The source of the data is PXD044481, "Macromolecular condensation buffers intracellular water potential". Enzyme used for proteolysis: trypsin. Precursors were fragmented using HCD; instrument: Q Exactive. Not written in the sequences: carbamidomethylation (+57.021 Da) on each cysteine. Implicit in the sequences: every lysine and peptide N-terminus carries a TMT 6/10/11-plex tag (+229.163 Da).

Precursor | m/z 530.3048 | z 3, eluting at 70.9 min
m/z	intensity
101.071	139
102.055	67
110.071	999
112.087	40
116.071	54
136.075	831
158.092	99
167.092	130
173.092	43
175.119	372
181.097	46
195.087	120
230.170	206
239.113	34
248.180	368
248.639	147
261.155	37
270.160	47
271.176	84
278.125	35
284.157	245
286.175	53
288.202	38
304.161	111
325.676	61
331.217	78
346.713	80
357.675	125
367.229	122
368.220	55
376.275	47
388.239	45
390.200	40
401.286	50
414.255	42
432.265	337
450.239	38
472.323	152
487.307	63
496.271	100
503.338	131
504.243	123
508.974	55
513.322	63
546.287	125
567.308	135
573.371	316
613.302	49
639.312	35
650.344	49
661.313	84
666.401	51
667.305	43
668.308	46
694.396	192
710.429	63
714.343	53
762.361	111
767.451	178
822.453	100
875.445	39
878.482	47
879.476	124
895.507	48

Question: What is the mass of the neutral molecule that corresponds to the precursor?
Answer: Subtract 1.00728 from the m/z and multiply the result by 3: 1587.893 Da.

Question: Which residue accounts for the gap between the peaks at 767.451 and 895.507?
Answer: The observed gap, 128.056, agrees with the residue mass of glutamine (Q), 128.059.

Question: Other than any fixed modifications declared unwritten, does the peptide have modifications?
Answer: No, there is none to report.

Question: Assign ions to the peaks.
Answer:
m/z 175.119: y1
m/z 288.202: y2
m/z 401.286: y3
m/z 472.323: y4
m/z 573.371: y5
m/z 710.429: y6
m/z 767.451: y7
m/z 895.507: y8
m/z 331.217: b1
m/z 432.265: b2
m/z 694.396: b4
m/z 822.453: b5
m/z 879.476: b6
m/z 158.092: y1-17
m/z 271.176: y2-17
m/z 346.713: y6-18^2+
m/z 878.482: y8-17
m/z 414.255: b2-18
m/z 513.322: b3-18
m/z 503.338: a3
m/z 666.401: a4
m/z 167.092: internal-GH-28
m/z 173.092: internal-TA
m/z 195.087: internal-GH
m/z 239.113: internal-HT
m/z 286.175: internal-TAL
m/z 101.071: Imm-Q
m/z 110.071: Imm-H
m/z 112.087: Imm-R-17
m/z 136.075: Imm-Y
m/z 230.170: cleaved tag

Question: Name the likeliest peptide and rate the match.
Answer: TTVYQGHTALLR
Confidence in the match: 99%
Likely also present: HEAM[Oxidation]ITDLEER, charge 3, m/z 530.27; its peaks: y2 304.161, b2 496.271, y4 546.287, b3 567.308, y5 661.313, b4 714.343, y6 762.361, y7 875.445